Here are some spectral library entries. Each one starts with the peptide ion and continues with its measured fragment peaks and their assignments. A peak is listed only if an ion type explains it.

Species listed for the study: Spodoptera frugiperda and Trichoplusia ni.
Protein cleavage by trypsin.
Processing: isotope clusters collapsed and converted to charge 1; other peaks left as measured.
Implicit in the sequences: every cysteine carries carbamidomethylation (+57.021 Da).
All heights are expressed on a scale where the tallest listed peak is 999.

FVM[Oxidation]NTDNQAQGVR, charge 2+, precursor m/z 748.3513
120.081 : 239 immonium F, 175.119 : 150 y1, 219.149 : 354 a2, 247.143 : 188 b2, 262.086 : 128 int(M[Oxidation]N), 330.183 : 39 b3-CH4SO
331.207 : 273 y3, 394.179 : 182 b3, 459.269 : 164 y4, 530.304 : 278 y5, 658.365 : 137 y6, 772.401 : 347 y7
887.435 : 601 y8, 970.467 : 38 y9-H2O, 988.480 : 531 y9, 1084.526 : 53 y10-H2O, 1085.483 : 199 y10-NH3, 1102.526 : 999 y10
1185.564 : 300 y11-CH4SO, 1232.532 : 197 y11-NH3, 1249.566 : 308 y11
ID confidence: almost certain

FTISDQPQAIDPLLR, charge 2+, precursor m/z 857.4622
120.081 : 25 immonium F, 175.119 : 45 y1, 201.124 : 27 int(IS), 221.129 : 64 a2, 226.119 : 27 int(QP), 231.113 : 77 b2-H2O
244.093 : 17 int(DQ), 249.124 : 94 b2, 297.157 : 19 int(PQA), 316.151 : 17 int(ISD), 331.125 : 39 int(SDQ), 344.197 : 81 b3-H2O
444.210 : 20 int(ISDQ), 449.240 : 21 b4, 481.314 : 29 y4-NH3, 498.340 : 692 y4, 525.269 : 41 int(PQAID), 546.257 : 29 b5-H2O
564.268 : 29 b5, 613.368 : 104 y5, 674.313 : 31 b6-H2O, 726.452 : 68 y6, 797.490 : 107 y7, 908.525 : 20 y8-NH3
925.549 : 59 y8, 1005.576 : 33 y9-NH3, 1022.601 : 999 y9, 1132.652 : 38 y10-H2O, 1133.634 : 96 y10-NH3, 1150.660 : 122 y10
1265.686 : 124 y11, 1335.698 : 35 y12-NH3, 1352.719 : 257 y12, 1465.806 : 50 y13
ID confidence: almost certain

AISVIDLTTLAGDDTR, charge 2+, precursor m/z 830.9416
157.134 : 217 a2, 159.113 : 78 int(SV-CO), 175.119 : 48 y1, 185.129 : 188 b2, 187.108 : 75 int(SV), 254.150 : 348 b3-H2O
272.161 : 200 b3, 276.167 : 491 y2, 343.235 : 55 a4, 353.219 : 305 b4-H2O, 371.230 : 122 b4, 391.194 : 109 y3
415.222 : 80 int(SVID), 563.243 : 210 y5, 581.330 : 61 b6-H2O, 599.339 : 50 b6, 634.279 : 387 y6, 747.365 : 249 y7
848.415 : 392 y8, 949.459 : 713 y9, 1159.559 : 43 y11-H2O, 1177.569 : 999 y11, 1272.648 : 45 y12-H2O, 1290.657 : 733 y12
1389.722 : 99 y13, 1476.756 : 108 y14
ID confidence: almost certain

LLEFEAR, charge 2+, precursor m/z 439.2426
158.093 : 20 y1-NH3, 175.119 : 80 y1, 199.181 : 441 a2, 215.139 : 30 int(LE-CO), 227.176 : 112 b2, 229.130 : 32 y2-NH3
243.134 : 38 int(LE), 246.156 : 190 y2, 249.124 : 19 int(EF-CO), 259.108 : 20 int(EF-H2O), 277.119 : 28 int(EF), 358.173 : 16 y3-NH3
375.199 : 57 y3, 388.150 : 23 int(EFE-H2O), 406.161 : 19 int(EFE), 505.239 : 15 y4-NH3, 522.268 : 331 y4, 633.296 : 145 y5-H2O
651.310 : 999 y5, 764.394 : 385 y6
ID confidence: almost certain